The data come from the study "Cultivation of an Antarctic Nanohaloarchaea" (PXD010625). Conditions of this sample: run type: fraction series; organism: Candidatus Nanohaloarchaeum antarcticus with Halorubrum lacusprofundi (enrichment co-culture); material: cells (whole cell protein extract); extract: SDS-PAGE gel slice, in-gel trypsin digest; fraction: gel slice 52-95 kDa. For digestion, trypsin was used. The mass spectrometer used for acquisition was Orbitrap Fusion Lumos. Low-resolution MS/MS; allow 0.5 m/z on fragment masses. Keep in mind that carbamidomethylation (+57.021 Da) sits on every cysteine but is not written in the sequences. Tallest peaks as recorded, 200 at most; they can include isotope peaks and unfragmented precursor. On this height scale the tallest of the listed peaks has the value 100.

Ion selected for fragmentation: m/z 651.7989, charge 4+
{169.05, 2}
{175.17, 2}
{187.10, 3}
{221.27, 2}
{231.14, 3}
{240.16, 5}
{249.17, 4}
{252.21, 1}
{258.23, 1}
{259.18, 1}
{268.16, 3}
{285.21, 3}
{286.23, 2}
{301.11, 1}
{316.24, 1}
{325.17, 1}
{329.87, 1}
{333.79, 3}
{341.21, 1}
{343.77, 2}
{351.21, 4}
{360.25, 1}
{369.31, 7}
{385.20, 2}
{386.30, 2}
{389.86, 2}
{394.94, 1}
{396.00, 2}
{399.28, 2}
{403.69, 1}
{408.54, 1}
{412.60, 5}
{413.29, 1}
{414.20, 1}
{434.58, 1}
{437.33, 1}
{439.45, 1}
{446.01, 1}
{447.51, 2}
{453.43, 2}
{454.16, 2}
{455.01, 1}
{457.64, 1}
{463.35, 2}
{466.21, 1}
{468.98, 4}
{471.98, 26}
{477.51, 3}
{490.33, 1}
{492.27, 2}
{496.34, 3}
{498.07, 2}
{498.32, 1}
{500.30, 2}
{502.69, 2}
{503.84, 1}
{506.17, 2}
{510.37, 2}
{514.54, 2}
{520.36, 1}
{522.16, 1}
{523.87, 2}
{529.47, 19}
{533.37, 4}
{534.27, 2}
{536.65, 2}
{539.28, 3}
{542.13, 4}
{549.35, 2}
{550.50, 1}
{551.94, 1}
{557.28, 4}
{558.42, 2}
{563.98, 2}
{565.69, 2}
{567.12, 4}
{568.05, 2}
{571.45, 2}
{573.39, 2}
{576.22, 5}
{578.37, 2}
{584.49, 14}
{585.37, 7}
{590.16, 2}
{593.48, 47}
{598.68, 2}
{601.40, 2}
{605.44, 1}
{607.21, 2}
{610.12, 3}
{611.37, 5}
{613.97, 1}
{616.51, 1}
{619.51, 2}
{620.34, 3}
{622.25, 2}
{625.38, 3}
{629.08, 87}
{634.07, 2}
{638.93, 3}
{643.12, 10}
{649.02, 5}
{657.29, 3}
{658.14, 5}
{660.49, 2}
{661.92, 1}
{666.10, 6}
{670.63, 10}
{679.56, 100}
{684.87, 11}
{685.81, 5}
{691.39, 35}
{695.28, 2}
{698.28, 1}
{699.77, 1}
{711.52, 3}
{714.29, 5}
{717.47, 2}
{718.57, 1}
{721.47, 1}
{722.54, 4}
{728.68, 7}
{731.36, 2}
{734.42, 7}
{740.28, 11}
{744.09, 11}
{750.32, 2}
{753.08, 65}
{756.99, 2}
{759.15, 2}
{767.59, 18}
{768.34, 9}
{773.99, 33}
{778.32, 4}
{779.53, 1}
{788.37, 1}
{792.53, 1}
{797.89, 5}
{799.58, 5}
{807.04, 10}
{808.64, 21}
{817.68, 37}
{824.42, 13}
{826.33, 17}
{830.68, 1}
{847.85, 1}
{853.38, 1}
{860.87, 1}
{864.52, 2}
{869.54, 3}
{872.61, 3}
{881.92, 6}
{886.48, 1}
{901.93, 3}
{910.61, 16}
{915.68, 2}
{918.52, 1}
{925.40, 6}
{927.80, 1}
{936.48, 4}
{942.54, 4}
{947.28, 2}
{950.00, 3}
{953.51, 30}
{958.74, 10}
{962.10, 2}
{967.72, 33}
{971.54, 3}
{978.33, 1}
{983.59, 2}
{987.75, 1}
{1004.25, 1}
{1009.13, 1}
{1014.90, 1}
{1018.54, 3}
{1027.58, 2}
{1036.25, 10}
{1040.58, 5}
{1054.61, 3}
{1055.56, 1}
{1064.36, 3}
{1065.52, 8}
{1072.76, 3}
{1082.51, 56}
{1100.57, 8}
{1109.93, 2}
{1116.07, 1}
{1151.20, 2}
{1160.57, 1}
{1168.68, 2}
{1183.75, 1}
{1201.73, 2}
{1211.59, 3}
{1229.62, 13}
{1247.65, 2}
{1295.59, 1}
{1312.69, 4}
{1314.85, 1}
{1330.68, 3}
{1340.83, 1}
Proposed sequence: EGVTFHNGEEFTAQDFEATYRR (prob. 99%)
Modified residues: none
Elemental formula: C114H162N32O39
Theoretical neutral mass: 2603.1677 Da
Precursor mass error: -0.5 ppm
Explained intensity: 58%
Bond coverage: 14 of 21
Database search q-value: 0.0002
Precursor neutral mass: 2603.166 Da
Explained peaks:
* 169.05 = b(2)-18
* 187.10 = b(2)
* 471.98 = y(7)^2+
* 529.47 = y(8)^2+
* 593.48 = y(9)^2+
* 629.08 = y(10)^2+
* 679.56 = y(11)^2+
* 691.39 = y(17)^3+
* 740.28 = y(18)^3+
* 744.09 = y(12)-18^2+
* 753.08 = y(12)^2+
* 773.99 = y(19)^3+
* 807.04 = y(20)^3+
* 808.64 = y(13)-18^2+
* 817.68 = y(13)^2+
* 824.42 = b(8)-18
* 881.92 = y(14)^2+
* 910.61 = y(15)^2+
* 942.54 = y(7)
* 953.51 = b(9)-18
* 958.74 = y(16)-18^2+ or y(16)-17^2+
* 967.72 = y(16)^2+
* 971.54 = b(9)
* 1036.25 = y(17)^2+
* 1082.51 = b(10)-18
* 1247.65 = b(11)